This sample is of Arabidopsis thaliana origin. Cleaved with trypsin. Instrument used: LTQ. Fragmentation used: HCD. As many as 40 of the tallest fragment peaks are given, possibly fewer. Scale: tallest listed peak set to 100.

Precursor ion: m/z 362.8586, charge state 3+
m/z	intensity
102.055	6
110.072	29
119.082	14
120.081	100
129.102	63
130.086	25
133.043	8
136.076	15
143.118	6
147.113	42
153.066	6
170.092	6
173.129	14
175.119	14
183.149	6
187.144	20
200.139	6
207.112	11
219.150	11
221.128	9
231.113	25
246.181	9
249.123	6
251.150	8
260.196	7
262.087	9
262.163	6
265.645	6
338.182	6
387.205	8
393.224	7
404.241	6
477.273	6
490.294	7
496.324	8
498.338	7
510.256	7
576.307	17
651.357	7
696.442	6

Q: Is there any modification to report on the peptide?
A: Yes, this peptide has carbamidomethylation on C2.

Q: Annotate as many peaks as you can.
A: {"y1": 147.113, "y2": 246.181, "y4": 496.324, "y6": 696.442, "b2": 262.087, "y1-H2O": 129.102, "y1-NH3": 130.086, "y7-H2O++": 404.241, "internal-SIH": 338.182, "immonium E": 102.055, "immonium H": 110.072, "immonium C(cam)": 133.043}

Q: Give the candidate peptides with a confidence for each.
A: TC[+57.0215]ESIHIVK
Probability: 99%

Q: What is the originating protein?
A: Leucine-rich repeat and WD repeat-containing protein 1 (AT9943_LOCUS5251, A0A7G2E253), residues 811 to 819; it is shared, with other genes numbering 2.

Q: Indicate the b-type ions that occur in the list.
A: b2.

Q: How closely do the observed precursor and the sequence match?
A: m/z (calc) = 362.8586; error = 0.0 ppm.